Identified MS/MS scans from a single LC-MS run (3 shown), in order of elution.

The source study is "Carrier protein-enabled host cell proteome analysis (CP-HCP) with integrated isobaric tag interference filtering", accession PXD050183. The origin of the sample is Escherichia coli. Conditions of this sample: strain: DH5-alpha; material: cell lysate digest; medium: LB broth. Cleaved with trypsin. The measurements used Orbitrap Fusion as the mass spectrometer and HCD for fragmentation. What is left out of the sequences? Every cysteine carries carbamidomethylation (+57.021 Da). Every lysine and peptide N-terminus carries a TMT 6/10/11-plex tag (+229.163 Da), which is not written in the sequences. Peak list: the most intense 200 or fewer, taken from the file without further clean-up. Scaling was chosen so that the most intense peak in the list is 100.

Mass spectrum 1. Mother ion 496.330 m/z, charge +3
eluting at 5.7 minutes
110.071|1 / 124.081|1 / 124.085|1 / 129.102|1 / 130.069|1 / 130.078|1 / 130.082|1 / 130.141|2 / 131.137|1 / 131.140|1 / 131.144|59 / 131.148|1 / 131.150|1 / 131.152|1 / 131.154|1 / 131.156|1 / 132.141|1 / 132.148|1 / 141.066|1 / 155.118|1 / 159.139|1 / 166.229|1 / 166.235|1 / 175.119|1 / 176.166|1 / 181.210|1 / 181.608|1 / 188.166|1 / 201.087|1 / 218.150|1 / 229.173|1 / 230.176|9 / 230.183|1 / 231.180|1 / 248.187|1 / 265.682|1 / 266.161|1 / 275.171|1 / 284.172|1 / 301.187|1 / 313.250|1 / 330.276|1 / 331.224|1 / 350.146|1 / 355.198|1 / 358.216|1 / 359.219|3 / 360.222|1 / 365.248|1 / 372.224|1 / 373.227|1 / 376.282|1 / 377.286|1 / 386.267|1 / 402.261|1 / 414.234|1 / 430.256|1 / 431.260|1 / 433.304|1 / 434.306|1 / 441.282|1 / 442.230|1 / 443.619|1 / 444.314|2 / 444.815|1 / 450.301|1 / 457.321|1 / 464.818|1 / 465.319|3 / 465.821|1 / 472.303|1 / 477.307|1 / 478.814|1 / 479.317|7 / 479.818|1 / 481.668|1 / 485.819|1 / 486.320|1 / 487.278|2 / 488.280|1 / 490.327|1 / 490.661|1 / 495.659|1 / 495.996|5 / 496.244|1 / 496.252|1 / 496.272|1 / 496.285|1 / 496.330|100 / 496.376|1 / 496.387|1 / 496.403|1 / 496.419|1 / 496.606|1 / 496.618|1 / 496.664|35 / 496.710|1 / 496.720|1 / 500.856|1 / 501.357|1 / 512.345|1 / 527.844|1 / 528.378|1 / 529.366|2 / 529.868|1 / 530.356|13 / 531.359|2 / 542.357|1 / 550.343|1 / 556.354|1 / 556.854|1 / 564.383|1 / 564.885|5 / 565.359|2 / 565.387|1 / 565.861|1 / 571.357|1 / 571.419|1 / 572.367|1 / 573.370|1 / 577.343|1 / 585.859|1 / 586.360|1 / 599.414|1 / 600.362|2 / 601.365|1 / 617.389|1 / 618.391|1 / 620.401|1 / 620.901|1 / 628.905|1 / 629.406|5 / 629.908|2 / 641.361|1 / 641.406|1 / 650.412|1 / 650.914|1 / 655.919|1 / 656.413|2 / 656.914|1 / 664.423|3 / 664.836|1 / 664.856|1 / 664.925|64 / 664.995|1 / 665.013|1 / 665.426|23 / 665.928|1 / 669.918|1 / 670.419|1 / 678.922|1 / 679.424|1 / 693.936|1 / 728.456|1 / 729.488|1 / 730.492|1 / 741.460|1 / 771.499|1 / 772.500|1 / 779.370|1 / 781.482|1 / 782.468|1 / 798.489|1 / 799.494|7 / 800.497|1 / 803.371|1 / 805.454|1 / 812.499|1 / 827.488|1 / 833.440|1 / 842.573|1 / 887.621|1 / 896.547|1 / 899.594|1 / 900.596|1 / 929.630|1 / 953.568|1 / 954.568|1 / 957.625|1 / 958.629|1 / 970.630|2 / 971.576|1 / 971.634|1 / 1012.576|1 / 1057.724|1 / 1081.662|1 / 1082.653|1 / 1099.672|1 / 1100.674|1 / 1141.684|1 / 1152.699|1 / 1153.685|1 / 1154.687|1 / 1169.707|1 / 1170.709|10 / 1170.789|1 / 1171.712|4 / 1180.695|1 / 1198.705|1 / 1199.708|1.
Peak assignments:
376.282: y1 +K
433.304: y2 +G
530.356: y3 +P
265.682: y3++
887.621: y4 +K
444.314: y4++
500.856: y5++ +L
1057.724: y6 +G
529.366: y6++
564.885: y7++ +A
359.219: b1 +E
430.256: b2 +A
487.278: b3 +G
600.362: b4 +L
957.625: b5 +K
479.317: b5++
527.844: b6++ +P
556.354: b7++ +G
512.345: y3-H2O
331.224: a1
402.261: a2
572.367: a4
929.630: a5
490.327: p-H2O+++
496.330: p+++
528.378: int(GLK)
599.414: int(AGLK)
130.141: reporter ion
131.137: reporter ion
131.140: reporter ion
131.144: reporter ion
131.148: reporter ion
131.150: reporter ion
131.152: reporter ion
360.222: b1 isotope
377.286: y1 isotope
431.260: b2 isotope
434.306: y2 isotope
444.815: y4++ isotope
479.818: b5++ isotope
488.280: b3 isotope
490.661: p-H2O+++ isotope
501.357: y5++ isotope
529.868: y6++ isotope
531.359: y3 isotope
556.854: b7++ isotope
565.387: y7++ isotope
573.370: a4 isotope
601.365: b4 isotope
958.629: b5 isotope
Proposed peptide: EAGLKPGK
ID confidence: 99%

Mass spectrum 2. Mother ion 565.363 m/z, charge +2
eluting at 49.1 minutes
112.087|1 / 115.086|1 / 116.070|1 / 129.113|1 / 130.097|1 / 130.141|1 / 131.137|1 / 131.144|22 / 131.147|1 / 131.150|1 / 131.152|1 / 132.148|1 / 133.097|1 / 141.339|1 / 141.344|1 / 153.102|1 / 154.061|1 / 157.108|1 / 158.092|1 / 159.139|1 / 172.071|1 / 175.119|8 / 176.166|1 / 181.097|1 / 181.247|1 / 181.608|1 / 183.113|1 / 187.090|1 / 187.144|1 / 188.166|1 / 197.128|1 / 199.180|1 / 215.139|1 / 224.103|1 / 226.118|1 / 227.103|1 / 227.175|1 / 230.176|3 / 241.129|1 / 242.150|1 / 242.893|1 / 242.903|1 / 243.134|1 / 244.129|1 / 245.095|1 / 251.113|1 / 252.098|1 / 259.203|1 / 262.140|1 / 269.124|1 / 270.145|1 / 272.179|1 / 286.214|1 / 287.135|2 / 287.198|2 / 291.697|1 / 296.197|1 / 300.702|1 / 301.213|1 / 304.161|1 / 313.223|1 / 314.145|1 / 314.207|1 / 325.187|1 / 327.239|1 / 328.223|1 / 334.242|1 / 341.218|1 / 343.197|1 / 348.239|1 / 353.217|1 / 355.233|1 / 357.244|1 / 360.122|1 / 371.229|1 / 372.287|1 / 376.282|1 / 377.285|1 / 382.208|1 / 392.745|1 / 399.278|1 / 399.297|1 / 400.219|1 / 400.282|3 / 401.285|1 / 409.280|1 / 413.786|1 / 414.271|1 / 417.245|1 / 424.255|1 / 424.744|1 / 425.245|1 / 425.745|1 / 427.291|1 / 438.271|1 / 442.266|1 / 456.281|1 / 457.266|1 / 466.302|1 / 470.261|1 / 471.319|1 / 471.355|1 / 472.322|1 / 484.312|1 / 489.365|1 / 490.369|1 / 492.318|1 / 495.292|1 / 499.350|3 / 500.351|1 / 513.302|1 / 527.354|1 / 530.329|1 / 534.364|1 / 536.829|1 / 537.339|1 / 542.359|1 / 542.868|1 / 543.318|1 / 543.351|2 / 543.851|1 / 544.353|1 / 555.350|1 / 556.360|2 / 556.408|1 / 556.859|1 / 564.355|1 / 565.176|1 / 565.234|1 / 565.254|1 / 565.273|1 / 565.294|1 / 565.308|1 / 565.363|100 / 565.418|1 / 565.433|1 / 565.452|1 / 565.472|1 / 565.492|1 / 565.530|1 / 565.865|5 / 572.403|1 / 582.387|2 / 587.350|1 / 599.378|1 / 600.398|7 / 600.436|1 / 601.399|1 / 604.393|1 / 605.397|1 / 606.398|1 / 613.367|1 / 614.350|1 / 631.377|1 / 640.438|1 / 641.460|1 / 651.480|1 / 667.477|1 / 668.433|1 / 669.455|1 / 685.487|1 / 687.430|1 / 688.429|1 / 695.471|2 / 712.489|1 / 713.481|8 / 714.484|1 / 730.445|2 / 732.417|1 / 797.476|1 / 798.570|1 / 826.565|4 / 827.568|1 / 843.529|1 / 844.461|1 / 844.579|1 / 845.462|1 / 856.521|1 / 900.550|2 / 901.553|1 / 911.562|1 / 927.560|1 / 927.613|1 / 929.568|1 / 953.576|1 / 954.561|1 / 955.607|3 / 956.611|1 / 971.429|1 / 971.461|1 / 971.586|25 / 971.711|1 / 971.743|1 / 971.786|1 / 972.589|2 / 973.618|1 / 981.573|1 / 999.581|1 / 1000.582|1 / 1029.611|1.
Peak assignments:
175.119: y1 +R
304.161: y2 +E
417.245: y3 +L
530.329: y4 +L
631.377: y5 +T
730.445: y6 +V
843.529: y7 +I
600.398: b4
713.481: b5 +L
826.565: b6 +L
955.607: b7 +E
157.108: y1-H2O
158.092: y1-NH3
287.135: y2-NH3
400.219: y3-NH3
513.302: y4-NH3
613.367: y5-H2O
614.350: y5-NH3
582.387: b4-H2O
695.471: b5-H2O
798.570: a6
927.613: a7
556.360: p-H2O++
565.363: p++
187.144: int(TL-CO)
197.128: int(TL-H2O)
199.180: int(LL-CO)
215.139: int(TL)
227.175: int(LL)
243.134: int(LE)
296.197: int(IVT-H2O)
314.207: int(IVT)
328.223: int(TLL)
427.291: int(IVTL)
457.266: int(TLLE)
112.087: imm. R-NH3
129.113: imm. R
130.141: reporter ion
131.137: reporter ion
131.144: reporter ion
131.147: reporter ion
131.150: reporter ion
131.152: reporter ion
556.859: p-H2O++ isotope
601.399: b4 isotope
714.484: b5 isotope
827.568: b6 isotope
956.611: b7 isotope
Proposed peptide: GIVTLLER
ID confidence: 99%

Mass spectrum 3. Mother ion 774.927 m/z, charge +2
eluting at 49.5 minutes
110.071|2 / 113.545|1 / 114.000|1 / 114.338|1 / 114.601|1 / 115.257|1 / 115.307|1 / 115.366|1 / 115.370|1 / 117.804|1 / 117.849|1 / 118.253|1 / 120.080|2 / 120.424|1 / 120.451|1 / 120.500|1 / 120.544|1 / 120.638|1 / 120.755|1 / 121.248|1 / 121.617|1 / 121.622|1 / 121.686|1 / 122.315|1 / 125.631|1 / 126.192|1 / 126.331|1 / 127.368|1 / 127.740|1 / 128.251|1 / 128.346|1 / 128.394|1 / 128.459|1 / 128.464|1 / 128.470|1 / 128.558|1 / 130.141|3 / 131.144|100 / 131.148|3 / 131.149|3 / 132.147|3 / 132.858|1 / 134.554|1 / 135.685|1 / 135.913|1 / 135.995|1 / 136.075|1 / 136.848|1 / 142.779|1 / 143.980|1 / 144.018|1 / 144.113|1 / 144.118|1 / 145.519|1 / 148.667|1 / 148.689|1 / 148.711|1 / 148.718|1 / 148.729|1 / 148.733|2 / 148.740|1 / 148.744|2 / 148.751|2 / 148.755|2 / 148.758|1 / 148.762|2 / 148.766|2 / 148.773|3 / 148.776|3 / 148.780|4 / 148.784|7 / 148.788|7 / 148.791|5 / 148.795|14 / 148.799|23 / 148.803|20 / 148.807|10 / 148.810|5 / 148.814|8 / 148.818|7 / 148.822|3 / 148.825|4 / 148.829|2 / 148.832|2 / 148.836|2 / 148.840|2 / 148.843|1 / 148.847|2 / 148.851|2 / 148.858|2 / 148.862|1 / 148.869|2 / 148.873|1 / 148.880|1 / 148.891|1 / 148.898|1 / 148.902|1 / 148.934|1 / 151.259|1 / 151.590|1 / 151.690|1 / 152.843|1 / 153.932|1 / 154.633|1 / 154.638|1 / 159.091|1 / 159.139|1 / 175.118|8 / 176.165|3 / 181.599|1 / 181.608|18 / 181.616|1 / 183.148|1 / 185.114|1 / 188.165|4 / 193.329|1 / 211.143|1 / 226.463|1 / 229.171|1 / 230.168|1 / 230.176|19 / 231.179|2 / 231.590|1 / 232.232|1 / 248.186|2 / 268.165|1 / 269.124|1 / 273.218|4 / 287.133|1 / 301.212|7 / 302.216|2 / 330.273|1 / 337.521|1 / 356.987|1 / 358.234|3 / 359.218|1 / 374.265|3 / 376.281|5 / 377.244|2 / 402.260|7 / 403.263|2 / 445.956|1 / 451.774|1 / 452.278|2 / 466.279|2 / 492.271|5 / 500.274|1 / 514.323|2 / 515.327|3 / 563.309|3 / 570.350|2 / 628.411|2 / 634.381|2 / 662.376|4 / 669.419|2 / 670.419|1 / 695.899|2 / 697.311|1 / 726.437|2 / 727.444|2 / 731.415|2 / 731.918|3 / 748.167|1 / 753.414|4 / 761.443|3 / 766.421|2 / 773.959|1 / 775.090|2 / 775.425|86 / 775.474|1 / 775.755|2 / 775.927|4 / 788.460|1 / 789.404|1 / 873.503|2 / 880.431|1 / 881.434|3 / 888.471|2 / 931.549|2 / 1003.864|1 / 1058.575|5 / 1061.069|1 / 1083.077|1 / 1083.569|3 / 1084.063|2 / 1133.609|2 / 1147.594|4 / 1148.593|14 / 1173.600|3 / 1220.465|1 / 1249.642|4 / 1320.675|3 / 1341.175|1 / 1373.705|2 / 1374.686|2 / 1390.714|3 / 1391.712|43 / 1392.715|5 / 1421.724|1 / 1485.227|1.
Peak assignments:
175.118: y1 +R
880.431: y8
1147.594: y11 +PAV
301.212: b1 +A
402.260: b2 +T
570.350: b4 +PA
669.419: b5 +V
726.437: b6 +G
873.503: b7 +F
287.133: y2-NH3
273.218: a1
374.265: a2
766.421: p-NH3++
120.080: imm. F
130.141: reporter ion
131.144: reporter ion
131.148: reporter ion
131.149: reporter ion
132.147: reporter ion isotope
302.216: b1 isotope
403.263: b2 isotope
670.419: b5 isotope
727.444: b6 isotope
Proposed peptide: ATPAVGFAMGLER
ID confidence: 90%